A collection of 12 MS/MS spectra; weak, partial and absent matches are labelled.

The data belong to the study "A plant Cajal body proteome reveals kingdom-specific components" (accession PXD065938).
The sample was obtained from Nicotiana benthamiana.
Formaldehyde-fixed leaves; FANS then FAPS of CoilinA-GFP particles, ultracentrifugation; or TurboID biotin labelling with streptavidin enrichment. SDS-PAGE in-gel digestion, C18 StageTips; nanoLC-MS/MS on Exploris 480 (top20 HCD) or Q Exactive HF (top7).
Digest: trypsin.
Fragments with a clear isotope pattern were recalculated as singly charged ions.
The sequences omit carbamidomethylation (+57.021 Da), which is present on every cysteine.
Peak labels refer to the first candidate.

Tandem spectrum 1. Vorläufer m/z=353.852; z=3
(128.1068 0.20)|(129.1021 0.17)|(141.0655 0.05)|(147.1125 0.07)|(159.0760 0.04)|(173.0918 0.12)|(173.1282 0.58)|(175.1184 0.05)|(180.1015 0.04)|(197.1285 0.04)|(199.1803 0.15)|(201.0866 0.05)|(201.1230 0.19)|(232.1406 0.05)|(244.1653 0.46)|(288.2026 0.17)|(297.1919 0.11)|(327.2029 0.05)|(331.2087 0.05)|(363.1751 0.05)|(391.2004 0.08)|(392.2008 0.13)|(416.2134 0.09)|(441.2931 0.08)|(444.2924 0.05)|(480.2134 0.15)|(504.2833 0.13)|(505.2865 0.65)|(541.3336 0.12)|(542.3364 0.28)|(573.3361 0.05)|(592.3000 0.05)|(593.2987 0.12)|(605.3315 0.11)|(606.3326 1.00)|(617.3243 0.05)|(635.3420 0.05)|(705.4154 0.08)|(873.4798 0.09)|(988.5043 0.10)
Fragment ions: y1+ = 175.1184, y2+ = 232.1406, y3+ = 331.2087, y4+ = 444.2924, y5+ = 573.3361, y8+ = 873.4798, y9+ = 988.5043, a2+ = 159.0760
Shortlist: {"ADGDKELVGR": 0.90}
Mods: none | Matched intensity: 8% | Neutral mass: 1058.534 Da

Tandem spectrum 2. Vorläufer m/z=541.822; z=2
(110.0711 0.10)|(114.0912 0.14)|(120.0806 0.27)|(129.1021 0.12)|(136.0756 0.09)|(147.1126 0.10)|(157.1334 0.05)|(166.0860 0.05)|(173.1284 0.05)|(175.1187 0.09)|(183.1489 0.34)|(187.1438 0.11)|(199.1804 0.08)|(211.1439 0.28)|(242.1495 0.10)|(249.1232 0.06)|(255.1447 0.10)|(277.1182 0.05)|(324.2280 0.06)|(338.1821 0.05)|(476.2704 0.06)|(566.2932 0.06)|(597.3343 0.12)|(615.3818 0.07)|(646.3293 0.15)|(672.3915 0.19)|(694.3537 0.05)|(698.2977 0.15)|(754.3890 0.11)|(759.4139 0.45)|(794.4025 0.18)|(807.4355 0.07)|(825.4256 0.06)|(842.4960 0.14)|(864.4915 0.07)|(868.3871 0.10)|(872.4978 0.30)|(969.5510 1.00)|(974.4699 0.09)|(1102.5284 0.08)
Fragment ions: y1+ = 147.1126, y5+ = 646.3293, y6+ = 759.4139, y7+ = 872.4978, y8+ = 969.5510, b2+ = 211.1439, b3+ = 324.2280, y1-H2O+ = 129.1021, y8-H2O++ = 476.2704, a2+ = 183.1489, H immonium = 110.0711, F immonium = 120.0806
Shortlist: {"IPILTNHFK": 0.99}
Mods: none | Matched intensity: 56% | Neutral mass: 1081.629 Da

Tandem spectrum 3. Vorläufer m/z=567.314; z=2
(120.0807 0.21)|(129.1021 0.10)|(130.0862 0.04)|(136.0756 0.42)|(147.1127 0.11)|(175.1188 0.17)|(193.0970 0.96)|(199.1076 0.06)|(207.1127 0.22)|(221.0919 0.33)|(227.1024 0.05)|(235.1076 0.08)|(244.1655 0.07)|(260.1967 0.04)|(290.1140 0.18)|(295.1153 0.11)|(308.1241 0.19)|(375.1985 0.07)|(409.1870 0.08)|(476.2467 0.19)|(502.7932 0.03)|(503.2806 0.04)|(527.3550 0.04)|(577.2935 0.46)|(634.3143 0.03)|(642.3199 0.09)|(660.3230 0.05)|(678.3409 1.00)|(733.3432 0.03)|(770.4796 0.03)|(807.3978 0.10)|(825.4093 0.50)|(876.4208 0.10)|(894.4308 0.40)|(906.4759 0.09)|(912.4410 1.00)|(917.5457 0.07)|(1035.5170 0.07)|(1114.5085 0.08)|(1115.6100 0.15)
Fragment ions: y1+ = 147.1127, y2+ = 260.1967, y5+ = 527.3550, y7+ = 770.4796, y8+ = 917.5457, y9++ = 502.7932, y1-H2O+ = 129.1021, y1-NH3+ = 130.0862, F immonium = 120.0807
Shortlist: {"ESFDKGPIIK": 0.90}
Mods: none | Matched intensity: 8% | Neutral mass: 1132.613 Da

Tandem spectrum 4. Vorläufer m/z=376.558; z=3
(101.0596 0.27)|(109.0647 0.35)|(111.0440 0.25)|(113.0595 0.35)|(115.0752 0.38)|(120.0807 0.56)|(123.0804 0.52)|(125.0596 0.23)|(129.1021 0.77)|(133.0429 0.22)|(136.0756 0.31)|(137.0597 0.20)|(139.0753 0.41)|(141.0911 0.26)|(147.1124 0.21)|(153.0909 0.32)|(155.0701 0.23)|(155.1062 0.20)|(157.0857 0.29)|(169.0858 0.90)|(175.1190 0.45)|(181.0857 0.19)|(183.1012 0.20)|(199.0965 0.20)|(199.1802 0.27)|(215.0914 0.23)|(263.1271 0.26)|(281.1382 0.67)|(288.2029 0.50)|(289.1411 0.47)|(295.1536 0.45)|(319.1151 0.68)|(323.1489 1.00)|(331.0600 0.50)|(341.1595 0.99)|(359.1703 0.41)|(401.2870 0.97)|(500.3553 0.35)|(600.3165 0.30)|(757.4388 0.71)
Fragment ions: y1+ = 175.1190, y2+ = 288.2029, y3+ = 401.2870, y4+ = 500.3553, y6+ = 757.4388, C(cam) immonium = 133.0429
Shortlist: {"LKEPCVLLR": 0.99}
Mods: only the fixed ones | Matched intensity: 19% | Neutral mass: 1126.652 Da

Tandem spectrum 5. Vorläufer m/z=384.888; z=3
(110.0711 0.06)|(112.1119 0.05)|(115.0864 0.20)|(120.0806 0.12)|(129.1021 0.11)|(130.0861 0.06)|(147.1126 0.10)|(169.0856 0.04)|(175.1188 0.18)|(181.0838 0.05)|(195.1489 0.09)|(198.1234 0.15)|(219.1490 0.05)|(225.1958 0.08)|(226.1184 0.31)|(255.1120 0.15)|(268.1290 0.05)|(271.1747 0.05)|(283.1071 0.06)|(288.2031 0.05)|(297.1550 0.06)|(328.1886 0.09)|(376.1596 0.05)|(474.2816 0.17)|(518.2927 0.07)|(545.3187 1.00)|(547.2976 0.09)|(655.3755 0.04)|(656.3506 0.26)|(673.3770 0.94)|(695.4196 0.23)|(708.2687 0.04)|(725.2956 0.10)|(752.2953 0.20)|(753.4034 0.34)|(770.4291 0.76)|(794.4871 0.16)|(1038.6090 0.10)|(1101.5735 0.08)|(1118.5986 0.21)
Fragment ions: y1+ = 147.1126, y6+ = 695.4196, y7+ = 794.4871, y9+ = 1038.6090, y1-H2O+ = 129.1021, y1-NH3+ = 130.0861, H immonium = 110.0711, F immonium = 120.0806
Shortlist: {"NPFVANHLLK": 0.90}
Mods: none | Matched intensity: 13% | Neutral mass: 1151.642 Da

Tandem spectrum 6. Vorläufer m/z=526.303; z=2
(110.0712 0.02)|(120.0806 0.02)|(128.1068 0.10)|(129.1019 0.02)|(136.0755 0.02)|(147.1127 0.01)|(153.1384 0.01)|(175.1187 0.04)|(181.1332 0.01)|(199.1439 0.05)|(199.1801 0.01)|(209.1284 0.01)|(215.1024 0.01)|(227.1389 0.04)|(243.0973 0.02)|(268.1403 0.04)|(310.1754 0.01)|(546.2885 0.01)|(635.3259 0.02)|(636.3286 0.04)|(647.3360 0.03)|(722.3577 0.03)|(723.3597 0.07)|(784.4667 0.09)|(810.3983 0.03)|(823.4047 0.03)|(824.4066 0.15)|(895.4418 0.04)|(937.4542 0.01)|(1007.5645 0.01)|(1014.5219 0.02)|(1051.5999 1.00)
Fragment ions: y1+ = 175.1187, y8+ = 784.4667, b2+ = 268.1403, prec+ = 1051.5999
Shortlist: {"[Gln->pyro-Glu]-QRPGLTGIAR": 0.60, "other": 0.40}
Neutral mass: 1050.591 Da

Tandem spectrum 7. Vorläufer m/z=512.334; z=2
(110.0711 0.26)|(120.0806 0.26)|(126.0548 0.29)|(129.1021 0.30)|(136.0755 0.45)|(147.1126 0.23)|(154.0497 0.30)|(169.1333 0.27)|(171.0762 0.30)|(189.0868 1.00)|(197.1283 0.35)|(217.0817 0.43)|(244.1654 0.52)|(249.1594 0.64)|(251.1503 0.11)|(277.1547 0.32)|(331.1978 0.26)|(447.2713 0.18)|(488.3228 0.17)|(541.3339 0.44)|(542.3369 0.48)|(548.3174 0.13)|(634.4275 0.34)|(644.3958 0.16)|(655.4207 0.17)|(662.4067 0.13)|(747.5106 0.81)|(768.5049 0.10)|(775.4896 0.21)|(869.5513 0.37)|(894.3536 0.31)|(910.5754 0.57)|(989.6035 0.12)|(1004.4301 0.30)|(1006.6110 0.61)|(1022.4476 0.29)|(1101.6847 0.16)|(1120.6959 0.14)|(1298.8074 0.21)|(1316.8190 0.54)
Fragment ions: y1+ = 147.1126, y5+ = 634.4275, y6+ = 747.5106, y7+ = 910.5754, b2+ = 277.1547, y1-H2O+ = 129.1021, a2+ = 249.1594, IFKV internal = 488.3228, F immonium = 120.0806, Y immonium = 136.0755
Shortlist: {"IYIFKVLK": 0.98}
Mods: none | Matched intensity: 31% | Neutral mass: 1022.653 Da

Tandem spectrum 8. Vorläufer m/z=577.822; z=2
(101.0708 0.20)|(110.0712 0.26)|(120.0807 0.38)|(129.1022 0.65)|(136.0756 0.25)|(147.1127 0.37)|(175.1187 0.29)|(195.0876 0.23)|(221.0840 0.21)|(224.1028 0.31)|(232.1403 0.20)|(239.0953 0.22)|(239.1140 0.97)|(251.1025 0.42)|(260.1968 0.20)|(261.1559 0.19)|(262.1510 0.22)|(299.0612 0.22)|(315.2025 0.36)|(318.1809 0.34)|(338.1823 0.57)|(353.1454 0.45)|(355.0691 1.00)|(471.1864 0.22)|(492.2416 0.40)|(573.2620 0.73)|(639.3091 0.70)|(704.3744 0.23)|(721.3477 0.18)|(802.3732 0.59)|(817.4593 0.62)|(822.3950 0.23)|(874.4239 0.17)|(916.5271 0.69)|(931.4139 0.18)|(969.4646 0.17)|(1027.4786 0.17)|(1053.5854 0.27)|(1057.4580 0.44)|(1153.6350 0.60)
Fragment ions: y1+ = 147.1127, y2+ = 261.1559, y6+ = 704.3744, y7+ = 817.4593, y8+ = 916.5271, y9+ = 1053.5854, b2+ = 239.1140, b3+ = 338.1823, y1-H2O+ = 129.1022, H immonium = 110.0712
Shortlist: {"THVILACVNK": 0.99}
Mods: only the fixed ones | Matched intensity: 32% | Neutral mass: 1153.629 Da

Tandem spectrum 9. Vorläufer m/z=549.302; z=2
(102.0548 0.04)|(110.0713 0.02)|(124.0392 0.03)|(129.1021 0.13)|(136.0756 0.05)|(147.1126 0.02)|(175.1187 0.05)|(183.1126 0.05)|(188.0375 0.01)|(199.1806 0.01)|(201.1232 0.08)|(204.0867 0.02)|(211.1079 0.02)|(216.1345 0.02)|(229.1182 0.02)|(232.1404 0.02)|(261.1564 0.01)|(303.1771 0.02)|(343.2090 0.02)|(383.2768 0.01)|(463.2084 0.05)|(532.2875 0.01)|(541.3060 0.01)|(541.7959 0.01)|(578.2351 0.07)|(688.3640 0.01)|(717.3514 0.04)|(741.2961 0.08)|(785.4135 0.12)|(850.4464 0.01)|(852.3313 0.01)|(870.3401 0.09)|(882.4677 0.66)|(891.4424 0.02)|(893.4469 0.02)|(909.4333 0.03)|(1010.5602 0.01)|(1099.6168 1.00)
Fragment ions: y1+ = 175.1187, y6+ = 688.3640, y7+ = 785.4135, y8+ = 882.4677, y9+ = 1010.5602, b2+ = 216.1345, y5-H2O+ = 541.3060, E immonium = 102.0548
Shortlist: {"SKPPEEAALR": 0.99}
Mods: none | Matched intensity: 32% | Neutral mass: 1096.589 Da

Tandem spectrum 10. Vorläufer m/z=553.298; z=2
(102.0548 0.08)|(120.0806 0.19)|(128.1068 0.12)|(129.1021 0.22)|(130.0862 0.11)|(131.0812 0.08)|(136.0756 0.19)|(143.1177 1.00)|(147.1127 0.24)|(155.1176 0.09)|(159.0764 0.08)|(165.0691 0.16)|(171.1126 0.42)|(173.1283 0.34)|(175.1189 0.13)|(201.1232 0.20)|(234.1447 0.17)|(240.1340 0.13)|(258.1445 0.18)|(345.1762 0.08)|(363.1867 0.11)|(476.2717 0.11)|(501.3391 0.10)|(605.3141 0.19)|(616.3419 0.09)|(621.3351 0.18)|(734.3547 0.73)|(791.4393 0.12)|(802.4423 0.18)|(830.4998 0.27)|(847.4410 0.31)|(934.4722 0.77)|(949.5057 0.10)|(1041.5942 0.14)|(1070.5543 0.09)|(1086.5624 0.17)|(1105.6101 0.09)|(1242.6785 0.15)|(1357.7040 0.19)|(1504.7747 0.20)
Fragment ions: y1+ = 147.1127, y2+ = 234.1447, y3+ = 363.1867, y4+ = 476.2717, y5+ = 605.3141, y6+ = 734.3547, y7+ = 847.4410, y8+ = 934.4722, b2+ = 171.1126, b3+ = 258.1445, y1-H2O+ = 129.1021, y1-NH3+ = 130.0862, y3-H2O+ = 345.1762, b3-H2O+ = 240.1340, a2+ = 143.1177, LS-CO internal = 173.1283, LS internal = 201.1232, E immonium = 102.0548
Shortlist: {"GLSLEEIESK picked at isotope +1": 0.90}
Mods: none | Matched intensity: 63% | Neutral mass: 1104.581 Da (M+1 peak)

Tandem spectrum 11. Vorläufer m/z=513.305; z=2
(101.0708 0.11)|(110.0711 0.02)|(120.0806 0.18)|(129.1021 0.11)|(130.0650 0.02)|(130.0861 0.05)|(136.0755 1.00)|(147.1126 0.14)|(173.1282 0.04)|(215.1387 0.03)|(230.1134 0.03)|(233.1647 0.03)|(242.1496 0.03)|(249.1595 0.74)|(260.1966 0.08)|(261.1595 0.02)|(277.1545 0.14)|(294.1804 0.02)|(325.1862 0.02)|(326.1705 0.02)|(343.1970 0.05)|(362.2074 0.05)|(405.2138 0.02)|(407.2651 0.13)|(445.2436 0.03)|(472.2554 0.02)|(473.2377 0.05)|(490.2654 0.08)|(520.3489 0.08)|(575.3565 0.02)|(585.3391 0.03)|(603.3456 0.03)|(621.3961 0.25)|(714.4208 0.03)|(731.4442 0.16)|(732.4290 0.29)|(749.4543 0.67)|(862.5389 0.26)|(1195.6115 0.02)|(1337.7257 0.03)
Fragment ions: y1+ = 147.1126, y2+ = 260.1966, y3+ = 407.2651, y4+ = 520.3489, y5+ = 621.3961, y6+ = 749.4543, y7+ = 862.5389, b2+ = 277.1545, b3+ = 405.2138, y1-H2O+ = 129.1021, y1-NH3+ = 130.0861, y6-H2O+ = 731.4442, y6-NH3+ = 732.4290, a2+ = 249.1595, TL internal = 215.1387, QT internal = 230.1134, LF-CO internal = 233.1647, LQ internal = 242.1496, LF internal = 261.1595, LQT-H2O internal = 325.1862, LQT internal = 343.1970, TLF internal = 362.2074, QTLF internal = 490.2654, Q immonium = 101.0708, F immonium = 120.0806, Y immonium = 136.0755
Shortlist: {"YLQTLFIK": 0.99}
Mods: none | Matched intensity: 93% | Neutral mass: 1024.595 Da

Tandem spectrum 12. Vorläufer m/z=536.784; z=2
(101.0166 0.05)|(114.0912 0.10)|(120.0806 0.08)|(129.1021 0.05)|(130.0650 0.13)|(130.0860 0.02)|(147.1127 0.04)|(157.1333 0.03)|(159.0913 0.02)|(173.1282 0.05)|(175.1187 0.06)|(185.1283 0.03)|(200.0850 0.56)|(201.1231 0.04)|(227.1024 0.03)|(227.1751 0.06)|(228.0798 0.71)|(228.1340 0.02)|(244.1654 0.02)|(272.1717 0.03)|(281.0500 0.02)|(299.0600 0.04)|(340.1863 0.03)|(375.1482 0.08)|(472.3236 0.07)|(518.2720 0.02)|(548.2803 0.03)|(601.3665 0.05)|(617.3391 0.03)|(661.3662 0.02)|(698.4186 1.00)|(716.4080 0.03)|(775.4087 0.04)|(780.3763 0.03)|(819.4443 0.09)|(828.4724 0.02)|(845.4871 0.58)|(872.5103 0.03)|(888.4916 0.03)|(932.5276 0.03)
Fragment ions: none made
Shortlist: no confident match
Neutral mass: 1071.553 Da